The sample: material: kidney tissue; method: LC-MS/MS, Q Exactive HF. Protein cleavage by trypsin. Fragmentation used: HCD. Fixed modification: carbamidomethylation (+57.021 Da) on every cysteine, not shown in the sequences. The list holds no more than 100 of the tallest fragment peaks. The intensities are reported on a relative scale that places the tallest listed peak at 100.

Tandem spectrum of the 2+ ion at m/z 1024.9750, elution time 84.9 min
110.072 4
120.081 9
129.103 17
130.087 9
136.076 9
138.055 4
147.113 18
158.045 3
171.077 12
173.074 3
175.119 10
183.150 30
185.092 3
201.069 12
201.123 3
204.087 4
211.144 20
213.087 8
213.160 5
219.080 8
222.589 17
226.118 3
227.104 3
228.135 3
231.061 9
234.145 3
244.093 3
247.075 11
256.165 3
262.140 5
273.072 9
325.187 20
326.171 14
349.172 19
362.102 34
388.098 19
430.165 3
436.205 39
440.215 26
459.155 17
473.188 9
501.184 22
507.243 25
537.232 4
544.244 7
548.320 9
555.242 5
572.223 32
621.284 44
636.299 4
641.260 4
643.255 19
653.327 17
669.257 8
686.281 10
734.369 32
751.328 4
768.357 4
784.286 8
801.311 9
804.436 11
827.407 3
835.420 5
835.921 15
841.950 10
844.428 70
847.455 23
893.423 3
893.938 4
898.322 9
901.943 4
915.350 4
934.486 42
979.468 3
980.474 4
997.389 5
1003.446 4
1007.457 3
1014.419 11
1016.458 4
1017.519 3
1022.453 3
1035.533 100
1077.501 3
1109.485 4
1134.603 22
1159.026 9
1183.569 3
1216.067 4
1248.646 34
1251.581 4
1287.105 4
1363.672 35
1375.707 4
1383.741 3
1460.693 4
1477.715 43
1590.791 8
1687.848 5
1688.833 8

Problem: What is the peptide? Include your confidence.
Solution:
* N[+0.9840]MDPLNDNVTSLLNASSDK 99%

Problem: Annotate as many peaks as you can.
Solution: 129.10 [y(1)-H2O]; 130.09 [y(1)-NH3]; 147.11 [y(1)]; 183.15 [internal-PL-CO]; 185.09 [internal-DP-CO]; 201.12 [internal-VT]; 211.14 [internal-PL]; 213.09 [internal-DP]; 219.08 [a(2)]; 228.14 [internal-LN]; 247.08 [b(2)]; 262.14 [y(2)]; 325.19 [internal-PLN]; 326.17 [internal-DPL]; 349.17 [y(3)]; 362.10 [b(3)]; 436.21 [y(4)]; 440.22 [internal-DPLN]; 459.16 [b(4)]; 507.24 [y(5)]; 621.28 [y(6)]; 653.33 [internal-PLNDNV]; 669.26 [b(6)-NH3]; 686.28 [b(6)]; 734.37 [y(7)]; 784.29 [b(7)-NH3]; 801.31 [b(7)]; 835.42 [y(16)-H2O^2+]; 835.92 [y(16)-NH3^2+]; 844.43 [y(16)^2+]; 847.46 [y(8)]; 893.42 [y(17)-NH3^2+]; 898.32 [b(8)-NH3]; 901.94 [y(17)^2+]; 915.35 [b(8)]; 934.49 [y(9)]; 997.39 [b(9)-NH3]; 1014.42 [b(9)]; 1016.46 [prec-NH3^2+]; 1017.52 [y(10)-H2O]; 1035.53 [y(10)]; 1134.60 [y(11)]; 1248.65 [y(12)]; 1363.67 [y(13)]; 1460.69 [y(14)-NH3]; 1477.72 [y(14)]; 1590.79 [y(15)]; 1687.85 [y(16)]

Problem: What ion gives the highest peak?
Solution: The peak at m/z 1035.533 is y(10): the last 10 residues (TSLLNASSDK), charge 1+.